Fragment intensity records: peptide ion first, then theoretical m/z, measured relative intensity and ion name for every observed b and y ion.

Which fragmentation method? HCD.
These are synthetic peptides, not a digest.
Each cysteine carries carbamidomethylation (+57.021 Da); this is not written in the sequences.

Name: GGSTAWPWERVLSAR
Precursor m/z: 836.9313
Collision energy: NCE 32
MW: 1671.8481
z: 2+
Ion m/z,int,Ion
175.119,1.00,y1
374.167,0.24,b5
557.312,0.40,y9 2+
560.246,0.23,b6
650.352,0.25,y10 2+
701.442,0.16,y6
736.394,0.15,y12 2+
808.421,0.16,y14 2+
1227.591,0.13,b11
1340.675,0.13,b12
1498.744,0.31,b14

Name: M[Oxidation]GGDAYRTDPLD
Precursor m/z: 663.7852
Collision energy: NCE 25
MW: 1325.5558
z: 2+
Ion m/z,int,Ion
134.045,0.04,y1
205.064,0.25,b2
247.129,0.08,y2
262.086,0.09,b3
344.182,1.00,y3
377.113,0.21,b4
448.150,0.15,b5
459.209,0.08,y4
492.198,0.40,b9 2+
540.724,0.76,b10 2+
560.256,0.04,y5
561.757,0.01,y10 2+
597.266,0.71,b11 2+
611.213,0.06,b6
716.357,0.17,y6
767.314,0.09,b7
868.362,0.07,b8
879.421,0.23,y7
950.458,0.18,y8
983.389,0.82,b9
1065.485,0.13,y9
1080.442,0.08,b10
1122.506,0.13,y10
1179.528,0.11,y11

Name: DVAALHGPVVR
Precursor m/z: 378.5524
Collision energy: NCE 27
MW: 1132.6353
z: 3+
Ion m/z,int,Ion
175.119,0.09,y1
215.103,0.20,b2
235.658,0.01,y4 2+
274.187,0.02,y2
286.140,0.02,b3
332.698,0.81,y6 2+
373.256,0.02,y3
389.240,0.23,y7 2+
424.759,0.20,y8 2+
460.277,1.00,y9 2+
470.309,0.20,y4
509.811,0.01,y10 2+
527.330,0.91,y5
664.389,0.39,y6
777.473,0.06,y7
848.510,0.01,y8

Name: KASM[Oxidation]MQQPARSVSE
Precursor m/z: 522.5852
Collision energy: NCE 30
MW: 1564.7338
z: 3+
Ion m/z,int,Ion
148.060,0.20,y1
200.139,0.02,b2
217.607,0.01,b4 2+
235.092,0.20,y2
283.127,0.01,b5 2+
287.171,0.02,b3
347.157,0.20,b6 2+
373.196,0.22,y7 2+
411.186,0.11,b7 2+
434.207,0.18,b4
459.712,0.01,b8 2+
501.254,0.03,y9 2+
565.247,0.18,b5
573.281,0.02,b10 2+
577.294,0.03,y5
616.797,0.06,b11 2+
648.331,0.06,y6
666.332,0.17,b12 2+
683.808,0.01,y12 2+
693.306,0.23,b6
709.848,0.16,b13 2+
745.384,1.00,y7
821.364,0.07,b7
873.442,0.07,y8

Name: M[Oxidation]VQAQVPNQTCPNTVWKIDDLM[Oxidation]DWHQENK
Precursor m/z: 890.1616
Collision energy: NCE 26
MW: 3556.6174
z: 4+
Ion m/z,int,Ion
147.113,0.01,y1
247.111,0.15,b2
261.156,0.07,y2
328.162,0.10,y5 2+
375.170,0.25,b3
446.207,0.18,b4
518.257,0.04,y4
574.265,0.24,b5
655.316,0.09,y5
673.334,0.52,b6
762.360,0.12,y18 3+
815.704,0.02,y19 3+
841.395,0.08,y6
844.391,0.02,y13 2+
884.429,0.03,b8
930.087,0.03,y22 3+
937.431,0.11,y14 2+
956.422,0.07,y7
962.438,1.00,y23 3+
986.965,0.07,y15 2+
995.460,0.15,y24 3+
1012.488,0.03,b9
1056.522,0.03,b18 2+
1094.510,0.03,y17 2+
1104.512,0.06,y27 3+
1113.536,0.03,b10
1143.036,0.40,y18 2+
1223.052,0.16,y19 2+
1273.566,0.14,b11
1273.576,0.14,y20 2+
1337.605,0.03,y21 2+
1443.153,0.18,y23 2+
1446.595,0.03,y11

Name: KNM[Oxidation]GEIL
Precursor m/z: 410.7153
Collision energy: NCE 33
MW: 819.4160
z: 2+
Ion m/z,int,Ion
132.102,1.00,y1
224.105,0.02,b4 2+
243.145,0.05,b2
245.186,0.16,y2
288.626,0.05,b5 2+
390.181,0.06,b3
447.202,0.12,b4
576.245,0.49,b5
689.329,0.19,b6